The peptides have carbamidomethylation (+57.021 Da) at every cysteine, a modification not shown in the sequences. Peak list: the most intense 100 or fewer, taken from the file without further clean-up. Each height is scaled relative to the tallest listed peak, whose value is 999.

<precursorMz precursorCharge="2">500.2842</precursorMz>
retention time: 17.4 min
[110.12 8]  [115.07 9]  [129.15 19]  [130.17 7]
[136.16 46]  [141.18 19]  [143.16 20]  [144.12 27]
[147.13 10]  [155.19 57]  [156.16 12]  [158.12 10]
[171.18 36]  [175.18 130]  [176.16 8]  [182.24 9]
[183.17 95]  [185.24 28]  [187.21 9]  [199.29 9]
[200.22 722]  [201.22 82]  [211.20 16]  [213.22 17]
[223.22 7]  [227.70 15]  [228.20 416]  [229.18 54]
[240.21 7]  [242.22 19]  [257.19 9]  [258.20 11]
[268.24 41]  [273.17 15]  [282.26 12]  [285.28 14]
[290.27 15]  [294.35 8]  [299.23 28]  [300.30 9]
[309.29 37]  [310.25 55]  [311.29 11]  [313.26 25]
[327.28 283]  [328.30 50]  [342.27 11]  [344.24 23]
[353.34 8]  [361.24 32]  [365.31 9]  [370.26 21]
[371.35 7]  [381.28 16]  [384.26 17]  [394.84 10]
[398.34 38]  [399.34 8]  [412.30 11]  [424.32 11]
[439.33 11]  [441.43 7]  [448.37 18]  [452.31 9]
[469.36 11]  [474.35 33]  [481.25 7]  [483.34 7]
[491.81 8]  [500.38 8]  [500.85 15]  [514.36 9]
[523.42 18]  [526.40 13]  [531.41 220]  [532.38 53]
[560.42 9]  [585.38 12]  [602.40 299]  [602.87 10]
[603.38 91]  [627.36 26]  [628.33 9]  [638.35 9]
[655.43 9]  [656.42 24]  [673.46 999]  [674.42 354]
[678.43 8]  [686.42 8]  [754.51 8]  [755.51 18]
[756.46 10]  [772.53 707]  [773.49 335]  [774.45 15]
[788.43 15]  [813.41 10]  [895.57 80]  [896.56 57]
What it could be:
* NLVAAGLADR - near certain, 99%
Formula: C42H74N14O14 | Monoisotopic mass: 998.5509 Da | Error: +3.0 ppm | Explained intensity: 76% | Cleavages seen: 7 of 9 | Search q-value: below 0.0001 | Protein: Methionine adenosyltransferase (Nmar_0085, A9A124) | Taxon: Nitrosopumilus maritimus
Fragment ions: 175.18 [y1], 200.22 [a2], 228.20 [b2], 299.23 [a3], 309.29 [b3-H2O], 310.25 [b3-NH3], 327.28 [b3], 344.24 [y3-NH3], 361.24 [y3], 370.26 [a4], 398.34 [b4], 399.34 [b4+i], 474.35 [y4], 531.41 [y5], 532.38 [y5+i], 602.40 [y6], 656.42 [y7-NH3], 673.46 [y7], 674.42 [y7+i], 772.53 [y8], 773.49 [y8+i]

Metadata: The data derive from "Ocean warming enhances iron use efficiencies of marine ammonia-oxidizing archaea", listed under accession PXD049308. Sampled organism(s): Nitrosopumilus maritimus SCM1. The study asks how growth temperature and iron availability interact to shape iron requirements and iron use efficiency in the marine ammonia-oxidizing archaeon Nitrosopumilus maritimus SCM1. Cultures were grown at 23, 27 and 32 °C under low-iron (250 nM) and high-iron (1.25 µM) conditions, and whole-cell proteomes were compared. The sample: strain: SCM1; material: whole cells; medium: trace metal clean medium with 1 mM ammonia. Cleavage enzyme: trypsin. Instrument for these spectra: Orbitrap Fusion. Fragment m/z values are accurate only to about 0.5.